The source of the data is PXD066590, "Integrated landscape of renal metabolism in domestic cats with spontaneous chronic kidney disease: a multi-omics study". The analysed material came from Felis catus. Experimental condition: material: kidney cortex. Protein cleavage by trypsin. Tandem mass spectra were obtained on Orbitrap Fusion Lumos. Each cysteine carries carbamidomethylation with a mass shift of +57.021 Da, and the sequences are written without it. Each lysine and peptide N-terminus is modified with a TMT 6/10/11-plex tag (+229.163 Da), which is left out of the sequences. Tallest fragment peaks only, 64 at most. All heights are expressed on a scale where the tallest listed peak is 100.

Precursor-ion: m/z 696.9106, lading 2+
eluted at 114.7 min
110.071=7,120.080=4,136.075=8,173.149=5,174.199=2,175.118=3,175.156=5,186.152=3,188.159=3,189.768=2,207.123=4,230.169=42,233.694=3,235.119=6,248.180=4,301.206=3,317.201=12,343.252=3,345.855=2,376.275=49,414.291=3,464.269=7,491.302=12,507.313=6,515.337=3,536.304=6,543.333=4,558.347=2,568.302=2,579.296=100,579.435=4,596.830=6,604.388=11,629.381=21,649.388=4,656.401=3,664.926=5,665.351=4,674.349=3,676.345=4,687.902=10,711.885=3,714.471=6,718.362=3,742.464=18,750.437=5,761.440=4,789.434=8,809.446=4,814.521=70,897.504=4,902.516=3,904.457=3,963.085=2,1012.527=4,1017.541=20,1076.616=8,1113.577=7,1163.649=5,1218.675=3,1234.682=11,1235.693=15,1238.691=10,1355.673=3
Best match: SFDPILDK
Probability: 0.99
Other contenders: none in contention
Modifications: only the fixed ones
Monoisotopic mass: 1391.8066 Da
Intensity explained: 60%
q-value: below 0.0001
Precursor neutral mass: 1391.807 Da
Stretches of unproven order: none
Peak assignments: imm. F = 120.080 | whole tag = 230.169 | b1 = 317.201 | y1 = 376.275 | b2 = 464.269 | y2 = 491.302 | b3 = 579.296 | y3 = 604.388 | b4 = 676.345 | precursor-18(2+) = 687.902 | a5 = 761.440 | b5 = 789.434 | y5 = 814.521 | b6 = 902.516 | b7 = 1017.541 | y7 = 1076.616
Probably mixed in: ALTNLPHTDFTLCK, charge 3, m/z 697.05; its peaks: b2 = 414.291 | b3 = 515.337 | y2 = 536.304 | b4 = 629.381 | y3 = 649.388 | b5 = 742.464 | y4 = 750.437 | y5 = 897.504 | y6 = 1012.527 | y7 = 1113.577